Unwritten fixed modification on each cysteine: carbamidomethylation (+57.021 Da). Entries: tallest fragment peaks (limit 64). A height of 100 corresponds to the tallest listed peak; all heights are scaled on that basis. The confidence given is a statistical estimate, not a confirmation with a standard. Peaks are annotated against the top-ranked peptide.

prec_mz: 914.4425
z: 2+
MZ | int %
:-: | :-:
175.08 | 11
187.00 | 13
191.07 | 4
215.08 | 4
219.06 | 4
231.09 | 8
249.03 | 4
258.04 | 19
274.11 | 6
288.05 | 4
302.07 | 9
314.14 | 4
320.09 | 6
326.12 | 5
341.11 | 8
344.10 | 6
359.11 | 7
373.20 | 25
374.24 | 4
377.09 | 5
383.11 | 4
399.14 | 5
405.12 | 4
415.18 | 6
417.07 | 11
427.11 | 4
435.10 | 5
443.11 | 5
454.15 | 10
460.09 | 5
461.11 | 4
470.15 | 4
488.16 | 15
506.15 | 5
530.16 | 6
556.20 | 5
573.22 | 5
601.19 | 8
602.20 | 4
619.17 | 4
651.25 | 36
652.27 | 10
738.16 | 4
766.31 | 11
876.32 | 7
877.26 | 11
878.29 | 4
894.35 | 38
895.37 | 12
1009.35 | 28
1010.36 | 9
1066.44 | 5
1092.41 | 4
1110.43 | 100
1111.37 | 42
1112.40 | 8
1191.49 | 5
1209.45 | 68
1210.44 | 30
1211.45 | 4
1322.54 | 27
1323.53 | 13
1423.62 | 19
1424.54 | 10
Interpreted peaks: 175.08 = y1 | 274.11 = y2 | 373.20 = y3 | 651.25 = y5 | 766.31 = y6 | 894.35 = y7 | 1009.35 = y8 | 1110.43 = y9 | 1209.45 = y10 | 1322.54 = y11 | 1423.62 = y12 | 187.00 = b2 | 258.04 = b3 | 405.12 = b4 | 506.15 = b5 | 619.17 = b6 | 470.15 = y4-H2O | 876.32 = y7-H2O | 877.26 = y7-NH3 | 1092.41 = y9-H2O | 1191.49 = y10-H2O | 601.19 = b6-H2O | 377.09 = a4 | 488.16 = b5-H2O or y4 | 374.24 = y3 isotope | 652.27 = y5 isotope | 878.29 = y7-NH3 isotope | 895.37 = y7 isotope | 1010.36 = y8 isotope | 1111.37 = y9 isotope | 1210.44 = y10 isotope | 1424.54 = y12 isotope
Best hit: ADAFTLVTDQDYDVVR
Probability: 0.99
Lower-ranked matches: n/a
PTMs: none
Elemental formula: C80H122N20O29
Precursor error: +1.0 ppm
Backbone bonds with an ion: 13 of 15
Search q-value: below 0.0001
Species: Trichodesmium erythraeum
Precursor neutral mass: 1826.870 Da

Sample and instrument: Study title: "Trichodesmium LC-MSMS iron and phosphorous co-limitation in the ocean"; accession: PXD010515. Sample species: Trichodesmium erythraeum IMS101. Experimental condition: strain: IMS101. The proteins were cleaved with trypsin. Instrument of acquisition: Orbitrap Fusion. Fragments were measured at unit resolution, so match them within 0.5 m/z.